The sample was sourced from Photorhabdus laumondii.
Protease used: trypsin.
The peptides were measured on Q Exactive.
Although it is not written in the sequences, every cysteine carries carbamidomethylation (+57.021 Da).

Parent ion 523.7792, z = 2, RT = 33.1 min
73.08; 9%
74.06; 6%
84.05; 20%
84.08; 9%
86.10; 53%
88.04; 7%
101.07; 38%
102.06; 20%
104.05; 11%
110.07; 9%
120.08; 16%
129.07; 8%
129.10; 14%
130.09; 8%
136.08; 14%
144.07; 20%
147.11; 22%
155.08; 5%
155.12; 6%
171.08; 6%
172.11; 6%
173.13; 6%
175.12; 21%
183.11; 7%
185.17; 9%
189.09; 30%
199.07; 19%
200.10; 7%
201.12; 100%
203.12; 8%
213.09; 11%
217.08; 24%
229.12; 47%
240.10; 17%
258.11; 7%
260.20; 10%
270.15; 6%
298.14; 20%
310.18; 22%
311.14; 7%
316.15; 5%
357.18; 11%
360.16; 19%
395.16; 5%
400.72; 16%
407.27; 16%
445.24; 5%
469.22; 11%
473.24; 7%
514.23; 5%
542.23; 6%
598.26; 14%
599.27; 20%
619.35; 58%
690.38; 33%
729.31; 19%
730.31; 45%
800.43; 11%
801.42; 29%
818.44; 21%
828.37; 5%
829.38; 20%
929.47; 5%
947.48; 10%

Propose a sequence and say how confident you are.
VEQAPDFLK (very strong, 99%)

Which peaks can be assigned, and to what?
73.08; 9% unassigned
74.06; 6% unassigned
84.05; 20% immonium E-H2O
84.08; 9% immonium K-NH3
86.10; 53% immonium L/I
88.04; 7% immonium D
101.07; 38% immonium Q
102.06; 20% immonium E
104.05; 11% unassigned
110.07; 9% unassigned
120.08; 16% immonium F
129.07; 8% unassigned
129.10; 14% y1-H2O+
130.09; 8% y1-NH3+
136.08; 14% unassigned
144.07; 20% unassigned
147.11; 22% y1+
155.08; 5% unassigned
155.12; 6% unassigned
171.08; 6% unassigned
172.11; 6% QA-CO internal
173.13; 6% unassigned
175.12; 21% unassigned
183.11; 7% unassigned
185.17; 9% unassigned
189.09; 30% unassigned
199.07; 19% unassigned
200.10; 7% QA internal
201.12; 100% a2+
203.12; 8% unassigned
213.09; 11% PD internal
217.08; 24% unassigned
229.12; 47% b2+
240.10; 17% EQ-H2O internal
258.11; 7% EQ internal
260.20; 10% y2+
270.15; 6% unassigned
298.14; 20% unassigned
310.18; 22% y5++
311.14; 7% unassigned
316.15; 5% unassigned
357.18; 11% b3+
360.16; 19% PDF internal
395.16; 5% unassigned
400.72; 16% y7-H2O++
407.27; 16% y3+
445.24; 5% unassigned
469.22; 11% unassigned
473.24; 7% PDFL internal
514.23; 5% unassigned
542.23; 6% unassigned
598.26; 14% unassigned
599.27; 20% unassigned
619.35; 58% y5+
690.38; 33% y6+
729.31; 19% unassigned
730.31; 45% unassigned
800.43; 11% y7-H2O+
801.42; 29% y7-NH3+
818.44; 21% y7+
828.37; 5% unassigned
829.38; 20% unassigned
929.47; 5% y8-H2O+
947.48; 10% y8+

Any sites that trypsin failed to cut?
Count: 0.

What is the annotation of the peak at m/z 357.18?
The ion b3+ gives the peak at m/z 357.18; it corresponds to the first 3 residues (VEQ), charge 1+.

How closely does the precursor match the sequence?
theoretical_mz=523.7795; error=-0.5 ppm.